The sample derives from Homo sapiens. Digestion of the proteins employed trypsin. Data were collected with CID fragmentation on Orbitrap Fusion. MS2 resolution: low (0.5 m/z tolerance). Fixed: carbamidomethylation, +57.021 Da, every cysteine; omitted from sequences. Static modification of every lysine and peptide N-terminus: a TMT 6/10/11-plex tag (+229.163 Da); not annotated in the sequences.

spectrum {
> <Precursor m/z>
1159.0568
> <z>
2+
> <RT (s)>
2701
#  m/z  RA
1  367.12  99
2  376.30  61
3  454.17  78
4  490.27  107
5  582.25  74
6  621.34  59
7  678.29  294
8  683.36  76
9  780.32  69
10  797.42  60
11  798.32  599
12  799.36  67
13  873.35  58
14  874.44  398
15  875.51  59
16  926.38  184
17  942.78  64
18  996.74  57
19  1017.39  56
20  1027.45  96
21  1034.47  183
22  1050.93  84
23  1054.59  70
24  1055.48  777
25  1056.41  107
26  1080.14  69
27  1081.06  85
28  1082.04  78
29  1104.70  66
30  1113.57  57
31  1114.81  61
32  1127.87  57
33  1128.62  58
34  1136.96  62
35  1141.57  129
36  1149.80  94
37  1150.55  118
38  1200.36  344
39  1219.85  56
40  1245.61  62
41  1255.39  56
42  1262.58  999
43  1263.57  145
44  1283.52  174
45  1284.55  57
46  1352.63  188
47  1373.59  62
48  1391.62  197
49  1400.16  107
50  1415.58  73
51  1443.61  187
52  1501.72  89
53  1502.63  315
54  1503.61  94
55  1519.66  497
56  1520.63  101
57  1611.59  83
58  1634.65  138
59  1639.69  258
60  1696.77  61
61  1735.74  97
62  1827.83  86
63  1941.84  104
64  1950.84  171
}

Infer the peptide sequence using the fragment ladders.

Precursor neutral mass is 2316.099 Da (m/z 1159.0568, charge state 2+).

Start at 19.018 (water plus a proton) and follow the y series from the C-terminus:
y1 376.30: +357.28 = K(+229.16)
y2 490.27: +113.97 = N
y3 621.34: +131.07 = M
y4 678.29: +56.95 = G
y6 874.44: +196.15 = a gap (could be P + V, in either order)
y7 1034.47: +160.03 = C(+57.02)
y9 1262.58: +228.11 = a gap (could be D + L/I, or E + V, or M + P, or N + N, in either order)
y10 1391.62: +129.04 = E
y11 1519.66: +128.04 = Q
y12 1634.65: +114.99 = D
y13 1735.74: +101.09 = T
y15 1950.84: +215.10 = a gap (could be N + T, or Q + S, in either order)
What remains between the final y ion and the whole peptide (MH+)? 366.27 = H with the terminal +229.16

b ions, from the N-terminus, starting at a proton (1.007):
b1 367.12: +366.11 = H with the terminal +229.16
b2 454.17: +87.05 = S
b3 582.25: +128.08 = Q
b4 683.36: +101.11 = T
b5 798.32: +114.96 = D
b6 926.38: +128.06 = Q
b7 1055.48: +129.10 = E
b9 1283.52: +228.04 = a gap (could be D + L/I, or E + V, or M + P, or N + N, in either order)
b10 1443.61: +160.09 = C(+57.02)
b12 1639.69: +196.08 = a gap (could be P + V, in either order)
b13 1696.77: +57.08 = G
b14 1827.83: +131.06 = M
b15 1941.84: +114.01 = N
Between the last b ion and the whole peptide (MH+ - H2O): 357.26 = K(+229.16)

Partial sequence: HSQTDQE<228.04>C<196.08>GMNK.

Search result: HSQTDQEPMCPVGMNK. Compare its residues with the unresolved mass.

228.04: PM, 228.093 by calculation
196.08: PV, 196.121 by calculation
Its calculated mass is 2316.107 Da, and the precursor gives 2316.099.

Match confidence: near certain
Assigned peaks: 376.30 y1+, 490.27 y2+, 621.34 y3+, 678.29 y4+, 874.44 y6+, 1034.47 y7+, 1262.58 y9+, 1391.62 y10+, 1519.66 y11+, 1634.65 y12+, 1735.74 y13+, 1950.84 y15+, 367.12 b1+, 454.17 b2+, 582.25 b3+, 683.36 b4+, 798.32 b5+, 926.38 b6+, 1055.48 b7+, 1283.52 b9+, 1443.61 b10+, 1639.69 b12+, 1696.77 b13+, 1827.83 b14+, 1941.84 b15+, 1017.39 y7-NH3+, 1245.61 y9-NH3+, 1373.59 y10-H2O+, 1501.72 y11-H2O+, 1502.63 y11-NH3+, 780.32 b5-H2O+, 1027.45 a7+, 1415.58 a10+, 1149.80 precursor-H2O++, 799.36 b5+ 13C, 875.51 y6+ 13C, 1056.41 b7+ 13C, 1263.57 y9+ 13C, 1284.55 b9+ 13C, 1503.61 y11-NH3+ 13C, 1520.63 y11+ 13C